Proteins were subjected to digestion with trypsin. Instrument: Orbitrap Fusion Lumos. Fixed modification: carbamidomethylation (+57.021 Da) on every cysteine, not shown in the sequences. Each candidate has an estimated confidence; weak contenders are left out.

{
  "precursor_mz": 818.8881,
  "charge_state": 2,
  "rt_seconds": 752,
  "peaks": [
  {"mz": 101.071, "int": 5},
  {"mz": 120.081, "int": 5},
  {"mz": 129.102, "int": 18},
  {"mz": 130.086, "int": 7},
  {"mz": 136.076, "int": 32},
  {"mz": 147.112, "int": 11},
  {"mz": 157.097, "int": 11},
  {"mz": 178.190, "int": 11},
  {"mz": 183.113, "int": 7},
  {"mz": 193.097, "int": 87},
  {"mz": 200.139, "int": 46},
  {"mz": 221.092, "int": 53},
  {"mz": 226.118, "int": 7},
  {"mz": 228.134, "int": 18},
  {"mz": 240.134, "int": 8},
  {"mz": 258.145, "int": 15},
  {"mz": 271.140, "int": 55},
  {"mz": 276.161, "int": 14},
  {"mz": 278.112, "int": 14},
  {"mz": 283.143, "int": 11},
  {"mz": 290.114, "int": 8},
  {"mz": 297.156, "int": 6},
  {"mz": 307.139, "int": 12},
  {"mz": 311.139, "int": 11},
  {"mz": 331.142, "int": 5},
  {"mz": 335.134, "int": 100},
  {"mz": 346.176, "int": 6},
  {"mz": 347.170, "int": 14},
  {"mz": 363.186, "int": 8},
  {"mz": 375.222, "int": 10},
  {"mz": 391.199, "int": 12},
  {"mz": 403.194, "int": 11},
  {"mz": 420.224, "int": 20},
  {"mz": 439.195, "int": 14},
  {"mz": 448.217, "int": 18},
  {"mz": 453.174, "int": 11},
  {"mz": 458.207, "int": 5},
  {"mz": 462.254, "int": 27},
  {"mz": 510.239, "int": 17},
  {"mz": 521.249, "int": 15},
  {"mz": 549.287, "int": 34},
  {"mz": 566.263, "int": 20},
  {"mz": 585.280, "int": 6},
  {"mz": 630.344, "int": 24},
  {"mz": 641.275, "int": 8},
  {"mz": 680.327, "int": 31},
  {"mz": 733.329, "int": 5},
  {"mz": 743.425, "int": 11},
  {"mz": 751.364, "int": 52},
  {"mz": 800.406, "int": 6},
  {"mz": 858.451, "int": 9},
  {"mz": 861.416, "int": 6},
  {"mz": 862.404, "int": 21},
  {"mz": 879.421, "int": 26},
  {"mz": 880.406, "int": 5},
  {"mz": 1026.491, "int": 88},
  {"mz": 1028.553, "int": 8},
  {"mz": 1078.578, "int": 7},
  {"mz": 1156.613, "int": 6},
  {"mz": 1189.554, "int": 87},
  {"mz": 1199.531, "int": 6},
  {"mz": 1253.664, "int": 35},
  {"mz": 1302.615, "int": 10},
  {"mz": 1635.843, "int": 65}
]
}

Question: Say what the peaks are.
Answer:
m/z 147.112: y1
m/z 375.222: y3
m/z 462.254: y4
m/z 549.287: y5
m/z 680.327: y6
m/z 751.364: y7
m/z 879.421: y8
m/z 1026.491: y9
m/z 1189.554: y10
m/z 221.092: b2
m/z 335.134: b3
m/z 448.217: b4
m/z 129.102: y1-H2O
m/z 130.086: y1-NH3
m/z 258.145: y2-H2O
m/z 861.416: y8-H2O
m/z 193.097: a2
m/z 307.139: a3
m/z 420.224: a4
m/z 200.139: int(NI-CO)
m/z 228.134: int(NI)
m/z 278.112: int(YN)
m/z 283.143: int(YF-CO)
m/z 290.114: int(AMS)
m/z 311.139: int(YF)
m/z 331.142: int(QAM)
m/z 347.170: int(FQA)
m/z 391.199: int(YNI)
m/z 439.195: int(YFQ)
m/z 101.071: Q immonium
m/z 120.081: F immonium
m/z 136.076: Y immonium

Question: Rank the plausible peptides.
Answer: GYNIYFQAMSSVEK
P(correct): 0.99
Also possible: -

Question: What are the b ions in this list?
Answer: b2, b3 and b4.

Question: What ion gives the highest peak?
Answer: That's b3 at m/z 335.134, in other words the first 3 residues (GYN), charge 1+.

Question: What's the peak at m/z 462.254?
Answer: The m/z 462.254 peak is y4, meaning the last 4 residues (SVEK), charge 1+.